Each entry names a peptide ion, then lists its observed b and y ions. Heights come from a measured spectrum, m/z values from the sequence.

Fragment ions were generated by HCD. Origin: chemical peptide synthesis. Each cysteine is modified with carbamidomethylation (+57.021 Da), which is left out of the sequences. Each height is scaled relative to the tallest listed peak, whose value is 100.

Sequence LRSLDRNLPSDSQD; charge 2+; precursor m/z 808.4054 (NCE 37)
1346.618 <7> "y12"
1259.586 <1> "y11"
1146.502 <2> "y10"
1031.475 <14> "y9"
968.564 <1> "b8"
855.480 <1> "b7"
761.331 <2> "y7"
751.863 <2> "y13^2"
741.887 <9> "b13^2"
741.437 <2> "b6"
677.857 <4> "b12^2"
648.247 <18> "y6"
634.341 <100> "b11^2"
585.336 <35> "b5"
576.828 <3> "b10^2"
533.312 <2> "b9^2"
484.785 <3> "b8^2"
470.309 <2> "b4"
428.243 <8> "b7^2"
357.224 <3> "b3"
349.135 <2> "y3"
270.192 <6> "b2"
262.103 <5> "y2"
134.045 <1> "y1"

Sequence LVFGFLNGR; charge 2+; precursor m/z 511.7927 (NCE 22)
909.494 <3> "y8"
810.426 <100> "y7"
663.357 <28> "y6"
606.336 <10> "y5"
564.318 <3> "b5"
459.267 <13> "y4"
455.251 <5> "y8^2"
417.250 <3> "b4"
405.716 <63> "y7^2"
360.228 <6> "b3"
346.183 <7> "y3"
303.672 <1> "y5^2"
232.140 <2> "y2"
213.160 <61> "b2"

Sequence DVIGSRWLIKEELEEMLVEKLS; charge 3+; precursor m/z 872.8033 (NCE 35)
1199.638 <6> "b20^2"
1168.684 <14> "b10"
1135.590 <13> "b19^2"
1077.550 <7> "y9"
1071.069 <13> "b18^2"
1040.589 <100> "b9"
1021.535 <21> "b17^2"
964.993 <24> "b16^2"
948.507 <7> "y8"
927.505 <57> "b8"
899.473 <35> "b15^2"
845.453 <15> "y14^2"
834.951 <11> "b14^2"
819.464 <7> "y7"
814.421 <18> "b7"
788.911 <3> "y13^2"
770.430 <11> "b13^2"
713.888 <33> "b12^2"
688.424 <7> "y6"
649.367 <29> "b11^2"
628.341 <16> "b6"
575.340 <11> "y5"
476.271 <20> "y4"
385.208 <4> "b4"
347.229 <41> "y3"
328.187 <9> "b3"
219.134 <21> "y2"
215.103 <43> "b2"
106.050 <5> "y1"

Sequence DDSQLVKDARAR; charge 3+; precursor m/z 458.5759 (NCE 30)
901.426 <10> "b8"
786.399 <1> "b7"
716.416 <1> "y6"
629.847 <7> "y11^2"
588.321 <2> "y5"
572.333 <47> "y10^2"
559.236 <3> "b5"
528.817 <20> "y9^2"
473.294 <4> "y4"
464.788 <50> "y8^2"
446.152 <3> "b4"
408.246 <30> "y7^2"
358.712 <9> "y6^2"
318.093 <3> "b3"
294.664 <4> "y5^2"
246.156 <3> "y2"
237.151 <100> "y4^2"
231.061 <16> "b2"
175.119 <2> "y1"

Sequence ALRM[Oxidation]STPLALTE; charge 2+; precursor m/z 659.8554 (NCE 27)
1171.650 <2> "b11"
1070.603 <53> "b10"
957.519 <64> "b9"
886.482 <26> "b8"
773.397 <2> "b7"
676.345 <28> "b6"
643.366 <15> "y6"
586.329 <35> "b11^2"
575.297 <2> "b5"
535.805 <28> "b10^2"
488.265 <1> "b4"
479.263 <79> "b9^2"
443.744 <25> "b8^2"
433.229 <4> "y4"
387.202 <8> "b7^2"
362.192 <13> "y3"
341.230 <3> "b3"
249.108 <100> "y2"
185.128 <5> "b2"
148.060 <24> "y1"

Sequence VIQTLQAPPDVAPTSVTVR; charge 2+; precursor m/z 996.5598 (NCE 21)
1550.854 <1> "y15"
1437.770 <13> "y14"
1309.711 <19> "y13"
1238.674 <100> "y12"
1233.684 <4> "b12"
1162.647 <3> "b11"
1141.621 <3> "y11"
929.541 <1> "y9"
890.484 <4> "y17^2"
851.499 <2> "b8"
830.473 <7> "y8"
826.454 <2> "y16^2"
759.436 <9> "y7"
754.446 <56> "b7"
719.388 <2> "y14^2"
683.409 <10> "b6"
619.841 <6> "y12^2"
555.350 <10> "b5"
442.266 <5> "b4"
375.235 <3> "y3"
341.218 <2> "b3"
175.119 <1> "y1"

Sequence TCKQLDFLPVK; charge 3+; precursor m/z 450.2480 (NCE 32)
1006.503 <2> "b8"
959.556 <6> "y8"
893.419 <7> "b7"
831.497 <7> "y7"
746.350 <7> "b6"
718.413 <16> "y6"
631.323 <5> "b5"
624.344 <8> "y10^2"
603.386 <19> "y5"
544.329 <6> "y9^2"
518.239 <17> "b4"
456.318 <18> "y4"
447.213 <3> "b7^2"
390.181 <5> "b3"
373.679 <6> "b6^2"
343.234 <100> "y3"
262.086 <13> "b2"
246.181 <12> "y2"
172.121 <5> "y3^2"
147.113 <32> "y1"

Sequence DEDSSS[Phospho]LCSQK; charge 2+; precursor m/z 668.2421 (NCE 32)
1091.407 <36> "y9"
976.381 <41> "y8"
889.349 <15> "y7"
802.316 <17> "y6"
635.318 <23> "y5"
522.234 <49> "y4"
447.136 <15> "b4"
362.203 <42> "y3"
360.104 <49> "b3"
275.171 <8> "y2"
245.077 <100> "b2"
147.113 <16> "y1"

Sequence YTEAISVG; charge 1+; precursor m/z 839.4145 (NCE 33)
665.314 <6> "b6"
578.282 <8> "b5"
465.198 <100> "b4"
394.161 <57> "b3"
375.224 <2> "y4"
265.118 <52> "b2"
262.140 <5> "y3"
175.108 <7> "y2"

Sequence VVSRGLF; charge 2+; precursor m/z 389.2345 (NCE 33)
678.393 <57> "y6"
612.383 <4> "b6"
579.325 <100> "y5"
499.299 <3> "b5"
492.293 <2> "y4"
442.277 <1> "b4"
199.144 <6> "b2"
166.086 <9> "y1"

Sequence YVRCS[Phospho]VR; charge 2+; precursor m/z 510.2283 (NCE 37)
419.240 <27> "b3"
274.187 <76> "y2"
263.139 <18> "b2"
175.119 <100> "y1"